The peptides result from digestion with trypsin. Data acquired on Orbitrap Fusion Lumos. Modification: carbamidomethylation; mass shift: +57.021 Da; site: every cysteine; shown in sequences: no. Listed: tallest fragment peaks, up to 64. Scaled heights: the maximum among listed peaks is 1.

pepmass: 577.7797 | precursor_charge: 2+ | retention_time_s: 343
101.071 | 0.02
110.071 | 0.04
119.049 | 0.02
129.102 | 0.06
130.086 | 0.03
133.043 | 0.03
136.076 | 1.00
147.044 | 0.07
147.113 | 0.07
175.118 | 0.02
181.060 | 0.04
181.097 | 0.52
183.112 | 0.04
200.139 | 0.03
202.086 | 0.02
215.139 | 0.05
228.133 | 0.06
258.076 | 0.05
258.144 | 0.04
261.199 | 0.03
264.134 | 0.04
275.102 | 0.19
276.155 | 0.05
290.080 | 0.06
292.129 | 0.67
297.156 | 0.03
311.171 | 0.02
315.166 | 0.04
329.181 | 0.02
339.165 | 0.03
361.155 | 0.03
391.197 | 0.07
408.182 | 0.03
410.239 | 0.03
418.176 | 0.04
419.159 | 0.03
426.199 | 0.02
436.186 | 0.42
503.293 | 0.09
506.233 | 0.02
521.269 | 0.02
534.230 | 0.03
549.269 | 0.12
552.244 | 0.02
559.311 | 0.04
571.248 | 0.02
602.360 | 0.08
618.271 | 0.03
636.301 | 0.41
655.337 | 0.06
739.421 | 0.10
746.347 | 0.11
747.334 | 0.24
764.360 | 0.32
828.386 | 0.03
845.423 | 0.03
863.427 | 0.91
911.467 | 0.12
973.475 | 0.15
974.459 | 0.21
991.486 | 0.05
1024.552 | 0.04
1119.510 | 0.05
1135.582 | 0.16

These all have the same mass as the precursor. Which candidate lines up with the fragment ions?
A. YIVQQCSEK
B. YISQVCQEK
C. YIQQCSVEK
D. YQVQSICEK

D: YQVQSICEK. b and y ion matches: 3 for A, 3 for B, 3 for C and 10 for D.

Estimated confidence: confident
Peaks accounted for:
- imm(Y), 136.076
- y7, 863.427
- b2, 292.129
- y3, 436.186
- y5, 636.301
- y6, 764.360
- y6-NH3, 747.334
- y8-NH3, 974.459
- b2-NH3, 275.102
- y8-H2O, 973.475
- y4, 549.269
- y6-H2O, 746.347
- y1, 147.113
- b3, 391.197
- y1-H2O, 129.102
- QV internal, 228.133
- CE internal, 290.080
- y8, 991.486
- y2, 276.155
- y2-H2O, 258.144
- VQS internal, 315.166
- a2, 264.134
- y3-H2O, 418.176
- VQS-H2O internal, 297.156
- imm(C(cam)), 133.043
- y1-NH3, 130.086
- QV-CO internal, 200.139
- SIC internal, 361.155
- y7-H2O, 845.423
- y3-NH3, 419.159
- imm(Q), 101.071
- QSI internal, 329.181
- QSI-H2O internal, 311.171